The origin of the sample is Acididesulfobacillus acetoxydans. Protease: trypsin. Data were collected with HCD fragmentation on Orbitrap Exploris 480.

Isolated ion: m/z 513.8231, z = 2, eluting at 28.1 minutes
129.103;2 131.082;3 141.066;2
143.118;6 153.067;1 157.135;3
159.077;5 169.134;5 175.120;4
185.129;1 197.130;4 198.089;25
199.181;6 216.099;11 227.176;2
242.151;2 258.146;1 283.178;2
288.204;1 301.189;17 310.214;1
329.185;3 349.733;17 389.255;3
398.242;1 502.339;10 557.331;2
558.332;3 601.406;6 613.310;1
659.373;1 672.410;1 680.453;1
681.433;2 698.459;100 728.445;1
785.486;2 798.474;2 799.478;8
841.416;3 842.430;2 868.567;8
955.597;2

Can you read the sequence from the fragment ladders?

For the precursor at m/z 513.8231 in charge state 2+, the neutral mass is 1025.632 Da.

y ions: C-terminus first, starting mass water plus a proton (19.018):
y1 175.120: +156.102 = R
y2 288.204: +113.084 = L/I
y3 389.255: +101.051 = T
y4 502.339: +113.084 = L/I
y5 601.406: +99.067 = V
y6 698.459: +97.053 = P
y8 868.567: +170.108 = a gap, perhaps A + V, or G + L/I
y9 955.597: +87.030 = S
Mass difference, last y ion to MH+: 71.04 = A

b series, N-terminal end first, starting from the mass of a proton (1.007):
b2 159.077: +158.070 = a gap, perhaps A + S, or G + T
b3 216.099: +57.022 = G
b4 329.185: +113.086 = L/I

The peptide ASGLPVLTLR is the match, with a theoretical mass of 1025.623 Da. These steps cannot tell L from I.

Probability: 99%
Labelled peaks:
| m/z | ion |
|---|---|
| 131.08 | a2 |
| 141.07 | b2-H2O |
| 159.08 | b2 |
| 169.13 | internal PV-CO |
| 175.12 | y1 |
| 197.13 | internal PV |
| 198.09 | b3-H2O |
| 216.10 | b3 |
| 258.15 | internal SGL |
| 288.20 | y2 |
| 301.19 | a4 |
| 310.21 | internal LPV |
| 329.19 | b4 |
| 349.73 | y6^2 |
| 389.26 | y3 |
| 502.34 | y4 |
| 601.41 | y5 |
| 680.45 | y6-H2O |
| 681.43 | y6-NH3 |
| 698.46 | y6 |
| 868.57 | y8 |
| 955.60 | y9 |